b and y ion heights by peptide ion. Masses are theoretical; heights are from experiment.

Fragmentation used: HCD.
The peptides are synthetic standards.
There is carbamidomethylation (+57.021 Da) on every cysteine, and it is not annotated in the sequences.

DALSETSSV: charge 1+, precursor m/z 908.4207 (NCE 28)
118.0863 1 y1+
187.0713 42 b2+
205.1183 23 y2+
292.1503 18 y3+
300.1554 100 b3+
387.1874 57 b4+
393.1980 32 y4+
516.2300 42 b5+
522.2406 17 y5+
609.2726 20 y6+
617.2777 67 b6+
704.3098 21 b7+
722.3567 11 y7+
791.3417 10 b8+

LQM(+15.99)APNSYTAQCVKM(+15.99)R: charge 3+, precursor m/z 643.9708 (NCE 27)
175.1190 3 y1+
242.1499 42 b2+
322.1544 2 y2+
389.1853 16 b3+
450.2493 4 y3+
454.7257 2 y7++
460.2224 8 b4+
505.2495 3 y8++
549.3177 2 y4+
586.7812 3 y9++
630.2972 6 y10++
687.3187 5 y11++
709.3484 5 y5+
735.8450 100 y12++
771.3636 51 y13++
837.4070 4 y6+
844.8813 88 y14++
908.4441 5 y7+
908.9106 2 y15++
1009.4918 5 y8+
1172.5551 2 y9+
1259.5872 2 y10+
1470.6827 1 y12+

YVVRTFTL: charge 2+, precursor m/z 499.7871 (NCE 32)
132.1019 22 y1+
233.1496 14 y2+
263.1390 12 b2+
362.2074 1 b3+
518.3085 5 b4+
619.3562 8 b5+
637.3668 12 y5+
736.4352 100 y6+
766.4246 18 b6+
835.5036 27 y7+
867.4723 15 b7+

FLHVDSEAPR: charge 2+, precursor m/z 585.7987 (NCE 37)
175.1190 7 y1+
261.1598 2 b2+
272.1717 10 y2+
343.2088 24 y3+
398.2187 47 b3+
455.7225 82 y8++
472.2514 4 y4+
497.2871 2 b4+
512.2645 5 y9++
559.2834 57 y5+
612.3140 2 b5+
674.3104 100 y6+
773.3788 89 y7+
910.4377 31 y8+
1023.5218 2 y9+

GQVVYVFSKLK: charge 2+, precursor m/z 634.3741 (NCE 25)
147.1128 9 y1+
186.0873 88 b2+
260.1969 6 y2+
285.1557 81 b3+
384.2242 25 b4+
388.2918 4 y3+
442.7657 1 y7++
475.3239 11 y4+
492.2999 8 y8++
541.8340 35 y9++
547.2875 9 b5+
605.8633 1 y10++
622.3923 26 y5+
646.3559 7 b6+
721.4607 32 y6+
793.4243 2 b7+
880.4564 1 b8+
884.5240 100 y7+
983.5924 89 y8+
1008.5513 2 b9+
1082.6609 44 y9+
1121.6354 8 b10+

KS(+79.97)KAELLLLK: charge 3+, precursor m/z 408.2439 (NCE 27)
147.1128 100 y1+
187.1441 3 y3++
243.6861 10 y4++
260.1969 64 y2+
300.2282 5 y5++
312.6413 4 b5++
369.1833 11 b6++
373.2809 78 y3+
400.2680 3 y7++
425.7253 10 b7++
464.3155 4 y8++
482.2674 7 b8++
486.3650 77 y4+
599.4490 38 y5+
624.2753 3 b5+
728.4916 23 y6+
799.5287 34 y7+
963.5275 7 b8+

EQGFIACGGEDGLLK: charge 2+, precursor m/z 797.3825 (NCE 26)
147.1128 5 y1+
258.1085 14 b2+
260.1969 6 y2+
315.1299 8 b3+
430.3024 10 y4+
462.1983 12 b4+
474.7264 2 y9++
510.2449 1 y10++
545.3293 4 y5+
566.7870 3 y11++
575.2824 7 b5+
646.3195 3 b6+
668.8319 2 y13++
674.3719 2 y6+
731.3934 6 y7+
732.8612 2 y14++
788.4149 33 y8+
806.3502 2 b7+
948.4455 47 y9+
1019.4826 100 y10+
1132.5667 44 y11+
1279.6351 5 y12+
1336.6566 25 y13+

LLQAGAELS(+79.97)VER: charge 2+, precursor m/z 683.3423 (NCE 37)
175.1190 100 y1+
227.1754 64 b2+
304.1616 29 y2+
355.2340 52 b3+
403.2299 25 y3+
570.2283 13 y4+
940.4136 26 y8+
1011.4507 27 y9+

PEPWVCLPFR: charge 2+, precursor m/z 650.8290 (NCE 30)
175.1190 2 y1+
227.1026 28 b2+
324.1554 2 b3+
419.2401 13 y3+
489.2549 4 y7++
510.2347 2 b4+
532.3242 7 y4+
537.7813 100 y8++
609.3031 2 b5+
692.3549 35 y5+
791.4233 40 y6+
977.5026 14 y7+
1074.5553 58 y8+
1203.5979 2 y9+

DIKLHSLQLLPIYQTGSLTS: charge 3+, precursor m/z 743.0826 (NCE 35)
106.0499 18 y1+
207.0975 100 y2+
229.1183 32 b2+
320.1816 7 y3+
357.2133 4 b3+
404.2398 7 b7++
468.2691 45 b8++
470.2973 7 b4+
524.8111 62 b9++
565.2828 8 y6+
581.3531 54 b10++
607.3562 11 b5+
629.8795 35 b11++
686.4216 51 b12++
694.3882 7 b6+
767.9532 19 b13++
807.4723 11 b7+
831.9825 13 b14++
882.5063 5 b15++
935.5309 14 b8+
954.5331 8 b17++
1048.6150 23 b9+
1161.6990 48 b10+
1371.8358 4 b12+

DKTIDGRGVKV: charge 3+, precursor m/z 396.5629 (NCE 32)
118.0863 38 y1+
244.1292 27 b2+
246.1812 14 y2+
308.2005 38 y6++
345.1768 10 b3+
365.7140 7 y7++
422.2560 11 y8++
458.2609 8 b4+
472.7798 24 y9++
535.8013 7 b10++
573.2878 5 b5+
615.3937 22 y6+
730.4206 100 y7+
843.5047 7 y8+

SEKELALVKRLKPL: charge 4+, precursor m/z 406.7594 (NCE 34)
132.1019 2 y1+
217.0819 10 b2+
229.1547 100 y2+
237.6134 2 b4++
285.2043 2 y7+++
322.8989 3 y8+++
345.1768 7 b3+
346.5780 2 y9+++
357.2496 3 y3+
377.7685 11 y6++
384.2727 3 y10+++
427.3027 35 y7++
469.9852 2 y12+++
474.2195 28 b4+
483.8448 26 y8++
519.3633 19 y9++
575.9053 4 y10++
587.3035 9 b5+
626.4348 9 y5+
640.4266 3 y11++
658.3406 4 b6+
754.5298 14 y6+
853.5982 10 y7+
966.6823 1 y8+
1037.7194 1 y9+

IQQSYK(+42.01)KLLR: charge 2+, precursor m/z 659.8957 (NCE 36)
175.1190 25 y1+
242.1499 37 b2+
288.2030 13 y2+
350.2474 4 y5++
370.2085 4 b3+
401.2871 19 y3+
431.7791 3 y6++
475.2951 6 y7++
529.3820 22 y4+
539.3244 3 y8++
603.3537 5 y9++
699.4875 25 y5+
862.5509 25 y6+
949.5829 75 y7+
1077.6415 100 y8+
1205.7001 9 y9+